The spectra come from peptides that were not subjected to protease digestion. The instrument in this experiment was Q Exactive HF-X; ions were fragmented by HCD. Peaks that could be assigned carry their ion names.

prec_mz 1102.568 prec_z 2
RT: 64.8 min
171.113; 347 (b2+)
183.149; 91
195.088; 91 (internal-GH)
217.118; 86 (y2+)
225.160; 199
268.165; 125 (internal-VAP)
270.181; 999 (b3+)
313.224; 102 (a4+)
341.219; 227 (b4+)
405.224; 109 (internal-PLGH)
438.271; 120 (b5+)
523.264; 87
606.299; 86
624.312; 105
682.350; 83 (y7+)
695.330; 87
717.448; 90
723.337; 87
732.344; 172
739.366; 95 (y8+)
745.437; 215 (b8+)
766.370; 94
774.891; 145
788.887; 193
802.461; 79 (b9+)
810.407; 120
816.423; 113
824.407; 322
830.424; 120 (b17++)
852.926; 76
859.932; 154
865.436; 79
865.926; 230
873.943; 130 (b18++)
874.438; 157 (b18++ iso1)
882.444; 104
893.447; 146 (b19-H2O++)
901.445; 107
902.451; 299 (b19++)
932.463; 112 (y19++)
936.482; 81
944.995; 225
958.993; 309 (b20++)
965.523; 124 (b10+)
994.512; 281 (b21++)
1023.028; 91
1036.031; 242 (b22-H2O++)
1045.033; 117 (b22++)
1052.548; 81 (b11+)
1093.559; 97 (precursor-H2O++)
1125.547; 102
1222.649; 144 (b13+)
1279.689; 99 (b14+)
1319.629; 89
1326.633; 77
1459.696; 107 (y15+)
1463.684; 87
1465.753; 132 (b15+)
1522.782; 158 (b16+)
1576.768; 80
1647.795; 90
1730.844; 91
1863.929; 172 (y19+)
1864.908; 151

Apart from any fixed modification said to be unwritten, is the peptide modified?
No, nothing to report.

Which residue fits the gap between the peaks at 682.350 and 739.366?
For a gap of 57.016, the match is glycine (G), with residue mass 57.021.

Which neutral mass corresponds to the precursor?
First m/z − 1.00728, then × 2: 2203.121 Da.

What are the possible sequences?
1. GLVAPLGHGYSGLGWGHSGLATP: 99%

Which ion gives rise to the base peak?
Ion: b3+. m/z: 270.181. Corresponds to the first 3 residues (GLV), charge 1+.

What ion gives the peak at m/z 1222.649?
The peak at m/z 1222.649 is the ion b13+, which here means the first 13 residues (GLVAPLGHGYSGL), charge 1+.